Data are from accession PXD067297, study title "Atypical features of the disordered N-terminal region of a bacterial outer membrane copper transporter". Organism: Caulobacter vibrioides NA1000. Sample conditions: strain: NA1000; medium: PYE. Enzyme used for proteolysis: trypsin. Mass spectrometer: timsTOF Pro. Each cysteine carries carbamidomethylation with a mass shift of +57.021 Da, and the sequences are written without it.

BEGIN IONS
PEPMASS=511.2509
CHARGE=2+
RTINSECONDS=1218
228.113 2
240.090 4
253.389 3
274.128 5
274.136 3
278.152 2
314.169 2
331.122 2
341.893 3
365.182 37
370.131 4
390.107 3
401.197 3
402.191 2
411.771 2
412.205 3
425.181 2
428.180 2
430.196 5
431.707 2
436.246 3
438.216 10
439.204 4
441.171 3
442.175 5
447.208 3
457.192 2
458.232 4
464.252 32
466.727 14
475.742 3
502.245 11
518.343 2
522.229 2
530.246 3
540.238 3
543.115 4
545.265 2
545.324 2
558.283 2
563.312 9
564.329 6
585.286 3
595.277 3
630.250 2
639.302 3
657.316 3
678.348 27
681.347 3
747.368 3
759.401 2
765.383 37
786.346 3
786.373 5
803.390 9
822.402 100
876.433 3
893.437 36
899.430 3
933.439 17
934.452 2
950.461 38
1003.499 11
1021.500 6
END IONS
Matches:
#1 AGAGSDVVSMK - confident, 99%
Modifications: none
Chemical formula: C41H72N12O16S
Calculated monoisotopic mass: 1020.4910 Da
Precursor mass error: -3.7 ppm
Species: Caulobacter vibrioides
Stretches of unproven order: M10-K11
Ions assigned:
| m/z | ion |
|---|---|
| 278.152 | y2 |
| 314.169 | internal-DVV |
| 331.122 | internal-AGSD |
| 365.182 | y3 |
| 438.216 | y9-H2O 2+ |
| 441.171 | b6-H2O |
| 464.252 | y4 |
| 466.727 | y10-H2O 2+ |
| 475.742 | y10 2+ |
| 502.245 | prec-H2O 2+ |
| 540.238 | b7-H2O |
| 563.312 | y5 |
| 639.302 | b8-H2O |
| 657.316 | b8 |
| 678.348 | y6 |
| 747.368 | y7-H2O |
| 765.383 | y7 |
| 822.402 | y8 |
| 893.437 | y9 |
| 933.439 | y10-NH3 |
| 950.461 | y10 |
| 1021.500 | prec |